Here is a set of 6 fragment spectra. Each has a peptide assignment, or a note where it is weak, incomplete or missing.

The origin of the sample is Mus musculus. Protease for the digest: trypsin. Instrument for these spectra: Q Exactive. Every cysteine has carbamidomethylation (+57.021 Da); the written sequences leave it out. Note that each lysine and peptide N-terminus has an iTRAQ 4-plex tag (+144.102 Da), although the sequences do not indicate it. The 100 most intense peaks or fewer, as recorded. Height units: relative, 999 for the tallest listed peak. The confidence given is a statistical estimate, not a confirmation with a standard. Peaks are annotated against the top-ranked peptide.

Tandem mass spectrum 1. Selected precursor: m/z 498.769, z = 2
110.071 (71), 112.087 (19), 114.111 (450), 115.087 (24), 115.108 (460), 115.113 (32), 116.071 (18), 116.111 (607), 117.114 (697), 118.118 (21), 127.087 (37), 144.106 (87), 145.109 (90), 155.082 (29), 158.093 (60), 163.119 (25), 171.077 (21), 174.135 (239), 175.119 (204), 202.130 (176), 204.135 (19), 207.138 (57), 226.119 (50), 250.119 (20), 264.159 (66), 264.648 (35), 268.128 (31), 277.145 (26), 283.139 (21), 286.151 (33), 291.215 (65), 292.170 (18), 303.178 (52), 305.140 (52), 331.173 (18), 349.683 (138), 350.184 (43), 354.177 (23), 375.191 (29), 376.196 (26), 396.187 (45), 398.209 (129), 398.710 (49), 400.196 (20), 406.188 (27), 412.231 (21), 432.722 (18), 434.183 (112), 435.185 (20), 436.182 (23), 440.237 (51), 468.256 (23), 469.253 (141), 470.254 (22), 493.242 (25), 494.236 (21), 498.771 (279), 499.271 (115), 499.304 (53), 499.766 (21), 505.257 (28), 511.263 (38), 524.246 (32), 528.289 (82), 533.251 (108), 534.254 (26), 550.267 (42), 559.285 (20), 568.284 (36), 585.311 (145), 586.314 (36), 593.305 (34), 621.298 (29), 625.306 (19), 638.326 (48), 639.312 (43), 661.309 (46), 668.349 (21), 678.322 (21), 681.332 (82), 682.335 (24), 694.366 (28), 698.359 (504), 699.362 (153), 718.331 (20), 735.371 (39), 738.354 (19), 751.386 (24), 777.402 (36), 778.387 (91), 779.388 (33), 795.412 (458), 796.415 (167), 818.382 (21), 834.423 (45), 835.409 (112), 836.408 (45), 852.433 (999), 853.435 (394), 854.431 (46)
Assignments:
- 112.087: immonium R-NH3
- 114.111: reporter ion
- 115.108: reporter ion
- 115.113: reporter ion
- 116.111: reporter ion
- 117.114: reporter ion
- 118.118: reporter ion isotope
- 127.087: int GP-CO
- 145.109: tag ion
- 155.082: int GP
- 158.093: y1-NH3+
- 171.077: int P(ox)G
- 174.135: a1+
- 175.119: y1+
- 202.130: b1+
- 226.119: int PQ
- 264.648: y5++
- 268.128: int PP(ox)G
- 283.139: int GPQ
- 286.151: y3-NH3+
- 303.178: y3+
- 349.683: y7++
- 350.184: y7++ isotope
- 354.177: int PQGA
- 396.187: int P(ox)GPQ
- 398.209: y8++
- 398.710: y8++ isotope
- 412.231: b3+
- 469.253: b4+
- 470.254: b4+ isotope
- 493.242: int PP(ox)GPQ
- 498.771: prec++
- 499.271: prec++ isotope
- 511.263: y5-NH3+
- 524.246: int P(ox)GPQGA
- 528.289: y5+
- 568.284: y6-NH3+
- 585.311: y6+
- 586.314: y6+ isotope
- 681.332: y7-NH3+
- 682.335: y7-NH3+ isotope
- 694.366: b6+
- 698.359: y7+
- 699.362: y7+ isotope
- 751.386: b7+
- 778.387: y8-NH3+
- 779.388: y8-NH3+ isotope
- 795.412: y8+
- 796.415: y8+ isotope
Hits:
#1 GPP(ox)GPQGAR (confidence 75%)

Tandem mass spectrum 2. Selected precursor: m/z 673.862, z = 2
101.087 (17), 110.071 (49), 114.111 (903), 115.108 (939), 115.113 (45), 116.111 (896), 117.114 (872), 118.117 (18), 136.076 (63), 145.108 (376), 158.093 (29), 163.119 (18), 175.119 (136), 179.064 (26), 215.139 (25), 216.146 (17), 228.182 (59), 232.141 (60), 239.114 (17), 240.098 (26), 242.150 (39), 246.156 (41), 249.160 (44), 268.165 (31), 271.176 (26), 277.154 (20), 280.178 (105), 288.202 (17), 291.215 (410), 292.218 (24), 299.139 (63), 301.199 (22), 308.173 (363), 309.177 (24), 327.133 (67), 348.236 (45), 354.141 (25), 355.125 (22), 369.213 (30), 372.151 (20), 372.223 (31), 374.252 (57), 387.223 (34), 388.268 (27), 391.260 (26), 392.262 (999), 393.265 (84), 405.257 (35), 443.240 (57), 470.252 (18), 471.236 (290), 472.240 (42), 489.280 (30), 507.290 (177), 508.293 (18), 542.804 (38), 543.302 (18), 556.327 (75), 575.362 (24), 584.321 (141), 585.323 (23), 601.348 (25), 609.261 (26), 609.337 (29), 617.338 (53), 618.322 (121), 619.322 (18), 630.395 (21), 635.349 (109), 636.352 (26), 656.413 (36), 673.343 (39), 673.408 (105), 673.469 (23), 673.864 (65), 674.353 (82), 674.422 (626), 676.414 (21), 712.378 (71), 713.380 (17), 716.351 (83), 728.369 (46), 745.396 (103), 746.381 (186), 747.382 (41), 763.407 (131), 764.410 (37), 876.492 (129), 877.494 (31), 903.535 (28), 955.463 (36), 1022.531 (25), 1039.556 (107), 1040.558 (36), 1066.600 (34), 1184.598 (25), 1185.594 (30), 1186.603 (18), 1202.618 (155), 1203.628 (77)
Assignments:
- 114.111: reporter ion
- 115.108: reporter ion
- 115.113: reporter ion
- 116.111: reporter ion
- 117.114: reporter ion
- 118.117: reporter ion isotope
- 136.076: immonium Y
- 145.108: tag ion
- 242.150: int IQ
- 249.160: int YI-CO
- 277.154: int YI
- 280.178: a1+
- 291.215: y1+
- 292.218: y1+ isotope
- 308.173: b1+
- 309.177: b1+ isotope
- 372.151: int QQD
- 374.252: y2-H2O+
- 392.262: y2+
- 393.265: y2+ isotope
- 443.240: a2+
- 471.236: b2+
- 472.240: b2+ isotope
- 489.280: y3-H2O+
- 507.290: y3+
- 508.293: y3+ isotope
- 556.327: a3+
- 584.321: b3+
- 585.323: b3+ isotope
- 617.338: y4-H2O+
- 618.322: y4-NH3+
- 619.322: y4-NH3+ isotope
- 635.349: y4+
- 636.352: y4+ isotope
- 673.864: prec++
- 712.378: b4+
- 713.380: b4+ isotope
- 745.396: y5-H2O+
- 746.381: y5-NH3+
- 747.382: y5-NH3+ isotope
- 763.407: y5+
- 764.410: y5+ isotope
- 876.492: y6+
- 877.494: y6+ isotope
- 955.463: b6+
- 1022.531: y7-NH3+
- 1039.556: y7+
- 1040.558: y7+ isotope
Hits:
#1 YYIQQDTK (confidence 99%)
Chemical formula: C56[13C]6H95N13[15N]2O18
Matched intensity: 76%
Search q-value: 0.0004
Taxon: Mus musculus
Peptide ends: one end was not made by the enzyme
Residues whose order the peaks leave open: none

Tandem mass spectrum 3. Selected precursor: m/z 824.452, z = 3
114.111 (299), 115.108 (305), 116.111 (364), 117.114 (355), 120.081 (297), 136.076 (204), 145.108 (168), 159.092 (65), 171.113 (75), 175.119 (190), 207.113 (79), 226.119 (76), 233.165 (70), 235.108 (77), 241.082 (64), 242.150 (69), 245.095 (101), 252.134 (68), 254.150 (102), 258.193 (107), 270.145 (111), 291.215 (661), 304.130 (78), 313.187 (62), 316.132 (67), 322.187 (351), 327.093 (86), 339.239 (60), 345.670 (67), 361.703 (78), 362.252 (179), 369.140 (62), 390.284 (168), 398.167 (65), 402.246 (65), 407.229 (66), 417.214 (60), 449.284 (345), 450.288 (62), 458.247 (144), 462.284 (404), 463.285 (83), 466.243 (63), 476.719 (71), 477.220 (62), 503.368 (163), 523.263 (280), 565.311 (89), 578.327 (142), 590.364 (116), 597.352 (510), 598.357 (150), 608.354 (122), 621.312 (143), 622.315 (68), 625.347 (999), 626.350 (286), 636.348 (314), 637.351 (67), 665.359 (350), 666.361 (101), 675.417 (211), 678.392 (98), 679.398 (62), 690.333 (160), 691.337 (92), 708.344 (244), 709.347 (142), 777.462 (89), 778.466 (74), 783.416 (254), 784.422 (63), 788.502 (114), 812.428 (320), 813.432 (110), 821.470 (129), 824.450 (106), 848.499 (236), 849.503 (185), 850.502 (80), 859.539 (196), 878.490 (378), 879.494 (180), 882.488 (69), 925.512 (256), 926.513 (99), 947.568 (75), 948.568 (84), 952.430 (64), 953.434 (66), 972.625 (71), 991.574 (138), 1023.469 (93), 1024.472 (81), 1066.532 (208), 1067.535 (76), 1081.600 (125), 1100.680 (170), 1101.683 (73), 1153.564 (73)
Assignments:
- 114.111: reporter ion
- 115.108: reporter ion
- 116.111: reporter ion
- 117.114: reporter ion
- 120.081: immonium F
- 136.076: immonium Y
- 145.108: tag ion
- 254.150: int PVG
- 258.193: b1+
- 291.215: y1+
- 362.252: y2+
- 417.214: int GYPV
- 449.284: y3+
- 450.288: y3+ isotope
- 462.284: b3+
- 463.285: b3+ isotope
- 578.327: y4+
- 597.352: a4+
- 598.357: a4+ isotope
- 625.347: b4+
- 626.350: b4+ isotope
- 665.359: y5+
- 666.361: y5+ isotope
- 812.428: y6+
- 813.432: y6+ isotope
- 821.470: b6+
- 824.450: prec+++
- 878.490: b7+
- 879.494: b7+ isotope
- 925.512: y7+
- 926.513: y7+ isotope
- 991.574: b8+
- 1081.600: y9+
Hits:
#1 IFGYPVGIIGNN(deam)GVLFSESAK (confidence 85%)
Chemical formula: C110[13C]6H179N25[15N]2O32
Matched intensity: 53%
Taxon: Mus musculus
Residues whose order the peaks leave open: F2-G3, P5-V6, I9-N12, G13-V14

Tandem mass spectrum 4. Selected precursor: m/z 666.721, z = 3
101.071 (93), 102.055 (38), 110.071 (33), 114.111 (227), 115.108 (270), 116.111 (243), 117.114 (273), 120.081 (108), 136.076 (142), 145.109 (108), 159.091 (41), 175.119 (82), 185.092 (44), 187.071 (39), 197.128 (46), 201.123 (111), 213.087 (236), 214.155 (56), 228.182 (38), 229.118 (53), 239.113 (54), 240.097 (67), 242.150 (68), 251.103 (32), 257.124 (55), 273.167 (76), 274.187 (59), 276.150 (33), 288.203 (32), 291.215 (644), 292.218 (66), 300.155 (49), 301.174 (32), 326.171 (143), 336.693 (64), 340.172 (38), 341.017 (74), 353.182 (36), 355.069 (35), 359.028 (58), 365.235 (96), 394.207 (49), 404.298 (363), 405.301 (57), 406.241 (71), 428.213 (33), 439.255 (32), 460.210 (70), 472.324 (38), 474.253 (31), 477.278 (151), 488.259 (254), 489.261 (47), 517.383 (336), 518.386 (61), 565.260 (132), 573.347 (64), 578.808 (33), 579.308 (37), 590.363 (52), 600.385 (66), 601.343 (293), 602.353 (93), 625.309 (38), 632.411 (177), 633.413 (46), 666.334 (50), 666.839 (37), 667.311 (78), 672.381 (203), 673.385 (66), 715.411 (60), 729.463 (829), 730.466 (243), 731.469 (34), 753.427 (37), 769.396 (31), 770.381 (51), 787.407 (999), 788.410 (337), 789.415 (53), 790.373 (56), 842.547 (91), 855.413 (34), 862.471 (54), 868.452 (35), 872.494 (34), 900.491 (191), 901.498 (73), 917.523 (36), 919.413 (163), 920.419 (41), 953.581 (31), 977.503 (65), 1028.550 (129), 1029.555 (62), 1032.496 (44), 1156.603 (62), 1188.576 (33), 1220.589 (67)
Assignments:
- 101.071: immonium Q
- 114.111: reporter ion
- 115.108: reporter ion
- 116.111: reporter ion
- 117.114: reporter ion
- 145.109: tag ion
- 185.092: int PD-CO
- 187.071: int AD
- 201.123: int DL-CO
- 213.087: int PD
- 214.155: int QL-CO
- 229.118: int DL
- 242.150: int QL
- 257.124: int QQ
- 273.167: b1+
- 274.187: y1-NH3+
- 291.215: y1+
- 292.218: y1+ isotope
- 300.155: int LAD
- 326.171: int LPD
- 365.235: y5++
- 404.298: y2+
- 405.301: y2+ isotope
- 428.213: int QLAD
- 439.255: int LPDI
- 488.259: b3+
- 489.261: b3+ isotope
- 517.383: y3+
- 518.386: y3+ isotope
- 573.347: a4+
- 601.343: b4+
- 632.411: y4+
- 633.413: y4+ isotope
- 672.381: b5+
- 673.385: b5+ isotope
- 729.463: y5+
- 730.466: y5+ isotope
- 731.469: y5+ 2nd isotope
- 769.396: b6-H2O+
- 770.381: b6-NH3+
- 787.407: b6+
- 788.410: b6+ isotope
- 789.415: b6+ 2nd isotope
- 842.547: y6+
- 872.494: a7+
- 900.491: b7+
- 901.498: b7+ isotope
- 953.581: y7-NH3+
- 1028.550: b8+
- 1029.555: b8+ isotope
- 1156.603: b9+
Hits:
#1 QSQLADLQQLPDILK (confidence 99%)
Chemical formula: C83[13C]6H152N22[15N]2O27
Matched intensity: 75%
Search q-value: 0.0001
Taxon: Mus musculus
Peptide ends: one end was not made by the enzyme
Residues whose order the peaks leave open: S2-Q3

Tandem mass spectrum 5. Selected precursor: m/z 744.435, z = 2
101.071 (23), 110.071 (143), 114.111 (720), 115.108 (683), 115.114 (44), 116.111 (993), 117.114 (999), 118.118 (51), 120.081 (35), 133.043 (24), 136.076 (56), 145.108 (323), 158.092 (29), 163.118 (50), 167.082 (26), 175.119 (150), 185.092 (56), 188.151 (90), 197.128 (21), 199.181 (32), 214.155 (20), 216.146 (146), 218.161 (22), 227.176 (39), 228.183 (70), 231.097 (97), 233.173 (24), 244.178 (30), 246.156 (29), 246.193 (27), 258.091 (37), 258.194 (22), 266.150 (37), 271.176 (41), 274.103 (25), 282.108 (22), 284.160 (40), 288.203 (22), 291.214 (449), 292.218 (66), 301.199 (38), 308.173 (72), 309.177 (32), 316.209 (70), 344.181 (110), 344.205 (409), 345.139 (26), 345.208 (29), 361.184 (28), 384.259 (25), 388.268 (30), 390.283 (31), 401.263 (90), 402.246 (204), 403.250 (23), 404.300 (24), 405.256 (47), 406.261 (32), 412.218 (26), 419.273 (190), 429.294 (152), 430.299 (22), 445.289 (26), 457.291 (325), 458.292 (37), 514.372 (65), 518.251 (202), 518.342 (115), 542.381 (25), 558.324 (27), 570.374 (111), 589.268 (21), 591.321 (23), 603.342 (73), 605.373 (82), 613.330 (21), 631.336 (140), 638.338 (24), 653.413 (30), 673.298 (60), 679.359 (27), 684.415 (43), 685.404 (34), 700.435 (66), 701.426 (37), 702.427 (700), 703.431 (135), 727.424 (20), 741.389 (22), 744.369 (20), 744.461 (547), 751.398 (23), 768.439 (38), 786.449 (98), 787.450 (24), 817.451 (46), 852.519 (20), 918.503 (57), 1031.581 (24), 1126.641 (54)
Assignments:
- 101.071: immonium Q
- 114.111: reporter ion
- 115.108: reporter ion
- 115.114: reporter ion
- 116.111: reporter ion
- 117.114: reporter ion
- 118.118: reporter ion isotope
- 145.108: tag ion
- 167.082: int PS-H2O
- 185.092: int PS
- 188.151: a1+
- 199.181: int LL-CO
- 216.146: b1+
- 227.176: int LL
- 266.150: int PSV-H2O
- 284.160: int PSV
- 291.214: y1+
- 292.218: y1+ isotope
- 316.209: a2+
- 344.205: b2+
- 345.208: b2+ isotope
- 401.263: y2-H2O+
- 402.246: y2-NH3+
- 403.250: y2-NH3+ isotope
- 412.218: int PSVQ
- 419.273: y2+
- 429.294: a3+
- 430.299: a3+ isotope
- 457.291: b3+
- 458.292: b3+ isotope
- 518.342: y3+
- 542.381: a4+
- 570.374: b4+
- 605.373: y4+
- 653.413: b5-H2O+
- 684.415: y5-H2O+
- 685.404: y5-NH3+
- 702.427: y5+
- 703.431: y5+ isotope
- 768.439: b6-H2O+
- 786.449: b6+
- 787.450: b6+ isotope
- 817.451: y6+
- 918.503: y7+
- 1031.581: y8+
Hits:
#1 AQLLTDPSVQK (confidence 99%)
Chemical formula: C60[13C]6H114N16[15N]2O20
Matched intensity: 73%
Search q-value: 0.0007
Taxon: Mus musculus
Peptide ends: one end was not made by the enzyme
Residues whose order the peaks leave open: none

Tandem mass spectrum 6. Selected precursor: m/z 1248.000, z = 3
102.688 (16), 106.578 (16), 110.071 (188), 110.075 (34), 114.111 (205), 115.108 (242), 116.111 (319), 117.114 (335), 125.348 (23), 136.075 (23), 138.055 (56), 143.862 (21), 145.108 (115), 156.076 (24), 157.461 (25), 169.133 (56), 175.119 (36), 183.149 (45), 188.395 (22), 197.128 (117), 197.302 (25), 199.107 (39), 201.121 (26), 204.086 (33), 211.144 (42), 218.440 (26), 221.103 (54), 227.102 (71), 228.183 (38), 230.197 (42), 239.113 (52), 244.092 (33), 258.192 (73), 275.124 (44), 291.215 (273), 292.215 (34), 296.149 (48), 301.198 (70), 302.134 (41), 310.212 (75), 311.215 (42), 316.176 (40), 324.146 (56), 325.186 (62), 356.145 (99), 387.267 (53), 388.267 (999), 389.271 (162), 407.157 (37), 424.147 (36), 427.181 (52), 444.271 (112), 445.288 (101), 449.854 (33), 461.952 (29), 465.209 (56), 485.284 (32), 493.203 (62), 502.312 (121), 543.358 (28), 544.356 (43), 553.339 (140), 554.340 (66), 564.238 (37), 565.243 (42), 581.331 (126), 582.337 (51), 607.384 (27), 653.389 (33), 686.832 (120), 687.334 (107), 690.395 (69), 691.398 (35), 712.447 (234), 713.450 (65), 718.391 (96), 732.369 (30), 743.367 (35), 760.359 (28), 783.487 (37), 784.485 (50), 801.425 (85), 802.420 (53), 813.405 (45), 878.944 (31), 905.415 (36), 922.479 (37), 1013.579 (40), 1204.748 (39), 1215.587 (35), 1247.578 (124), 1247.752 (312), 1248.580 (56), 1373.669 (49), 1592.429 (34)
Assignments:
- 110.071: immonium H
- 114.111: reporter ion
- 115.108: reporter ion
- 116.111: reporter ion
- 117.114: reporter ion
- 136.075: immonium Y
- 145.108: tag ion
- 183.149: int PL-CO
- 199.107: int PT
- 211.144: int PL
- 221.103: int HT-H2O
- 227.102: int PE
- 230.197: a1+
- 239.113: int HT
- 244.092: int NE
- 258.192: b1+
- 275.124: int HH
- 291.215: y1+
- 296.149: int WH-CO
- 302.134: int TEA
- 324.146: int WH
- 325.186: int PLN
- 356.145: int PEE
- 388.267: y2+
- 389.271: y2+ isotope
- 407.157: int YNE
- 427.181: int APEE
- 444.271: b2+
- 465.209: int EHPT
- 485.284: y3-NH3+
- 493.203: int PEEH
- 502.312: y3+
- 553.339: a3+
- 554.340: a3+ isotope
- 581.331: b3+
- 582.337: b3+ isotope
- 686.832: b9++
- 687.334: b9++ isotope
- 690.395: a4+
- 691.398: a4+ isotope
- 712.447: y5+
- 713.450: y5+ isotope
- 718.391: b4+
- 743.367: b10++
- 783.487: y6+
- 784.485: y6+ isotope
- 801.425: b5-H2O+
- 1013.579: y8+
Hits:
#1 IWHHTFYNELRVAPEEHPTLLTEAPLNPK with an M+1 precursor (confidence 90%)
Chemical formula: C168[13C]6H262N44[15N]2O46
Matched intensity: 71%
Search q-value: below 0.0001
Residues whose order the peaks leave open: T5-E9, R11-L21, T22-E23, P25-L26